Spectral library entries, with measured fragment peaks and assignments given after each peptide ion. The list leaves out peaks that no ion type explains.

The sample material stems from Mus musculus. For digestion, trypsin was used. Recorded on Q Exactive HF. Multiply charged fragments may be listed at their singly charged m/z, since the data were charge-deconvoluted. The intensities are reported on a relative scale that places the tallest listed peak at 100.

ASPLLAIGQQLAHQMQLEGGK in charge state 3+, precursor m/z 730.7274
159.076 4 b2
183.149 36 internal-PL-CO
185.128 4 internal-LA
211.144 34 internal-PL
238.118 7 b3-H2O
256.129 5 b3
261.155 17 y3
324.228 16 internal-PLL
341.218 7 a4
369.211 9 b4
390.198 6 y4
395.264 13 internal-PLLA
482.296 8 b5
503.281 7 y5
508.349 4 internal-PLLAI
553.334 6 b6
661.833 4 y12-NH3^2+
890.439 6 y8
1027.498 22 y9
1098.538 19 y10
1211.612 4 y11
1507.729 4 y14-NH3
1524.755 93 y14
1637.840 76 y15
1708.876 98 y16
1821.961 100 y17
1935.051 20 y18
2032.098 67 y19
Confidence: 99%